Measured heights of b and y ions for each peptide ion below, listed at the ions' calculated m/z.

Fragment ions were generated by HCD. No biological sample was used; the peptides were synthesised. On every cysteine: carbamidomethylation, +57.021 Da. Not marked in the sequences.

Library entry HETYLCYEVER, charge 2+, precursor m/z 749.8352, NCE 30
175.119 120 y1
267.109 969 b2
304.162 30 y2
368.156 120 b3
403.230 70 y3
531.220 60 b4
532.273 30 y4
644.304 60 b5
695.336 90 y5
804.334 30 b6
855.367 260 y6
967.398 20 b7
968.451 230 y7
1096.440 30 b8
1131.514 290 y8
1195.509 10 b9
1232.562 999 y9
1324.551 30 b10
1361.604 390 y10

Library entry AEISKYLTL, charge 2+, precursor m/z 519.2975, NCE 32
132.102 285 y1
201.087 999 b2
233.150 373 y2
314.171 66 b3
346.234 11 y3
401.203 33 b4
419.258 33 y7++
509.297 44 y4
529.298 44 b5
637.392 165 y5
692.361 154 b6
724.424 604 y6
805.445 132 b7
837.508 406 y7
906.493 55 b8
966.551 11 y8

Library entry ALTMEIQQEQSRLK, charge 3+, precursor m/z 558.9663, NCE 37
147.113 340 y1
185.128 699 b2
260.197 120 y2
286.176 160 b3
416.298 120 y3
503.330 400 y4
508.778 200 y8++
565.320 280 y9++
629.841 310 y10++
631.389 529 y5
695.361 250 y11++
745.885 390 y12++
760.431 769 y6
888.490 999 y7
1016.548 989 y8
1129.632 370 y9
1258.675 310 y10

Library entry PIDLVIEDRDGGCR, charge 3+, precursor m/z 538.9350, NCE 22
211.144 220 b2
326.171 100 b3
360.664 40 y6++
418.177 80 y7++
439.255 60 b4
449.193 20 y4
482.699 40 y8++
583.806 20 b10++
588.775 190 y10++
645.317 110 y11++
702.830 999 y12++
759.372 200 y13++
780.450 10 b7

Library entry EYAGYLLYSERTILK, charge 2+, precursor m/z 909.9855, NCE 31
147.113 260 y1
260.197 360 y2
293.113 280 b2
364.150 90 b3
373.281 40 y3
421.172 160 b4
474.329 30 y4
561.830 60 y9++
584.235 240 b5
618.372 70 y10++
630.430 130 y5
673.325 20 b11++
697.319 220 b6
699.903 100 y11++
723.849 60 b12++
728.414 290 y12++
759.472 110 y6
763.932 470 y13++
810.403 110 b7
836.933 30 b14++
845.464 230 y14++
846.504 559 y7
973.467 20 b8
1009.568 999 y8
1122.652 959 y9
1235.736 689 y10
1345.642 50 b11
1398.799 140 y11
1446.690 60 b12
1455.821 250 y12
1526.858 170 y13
1559.774 150 b13
1672.858 110 b14

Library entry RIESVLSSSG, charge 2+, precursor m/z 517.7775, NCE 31
163.071 669 y2
250.103 180 y3
293.171 60 b5++
337.135 90 y4
349.713 230 b6++
393.229 130 b7++
399.235 40 b3
450.219 40 y5
486.267 80 b4
585.336 999 b5
698.420 909 b6
785.452 569 b7
872.484 440 b8

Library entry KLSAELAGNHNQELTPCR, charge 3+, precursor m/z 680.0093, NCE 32
175.119 702 y1
242.186 297 b2
432.202 810 y3
511.275 108 b10++
533.250 540 y4
568.296 297 b11++
577.772 243 y9++
632.326 135 b12++
634.794 108 y10++
646.334 567 y5
663.304 324 y11++
696.847 108 b13++
698.823 378 y12++
755.365 324 y13++
775.377 540 y6
819.886 189 y14++
855.405 162 y15++
884.484 135 b9
898.921 999 y16++
903.435 513 y7
955.463 324 y17++
1017.478 513 y8
1325.602 216 y11
1396.639 135 y12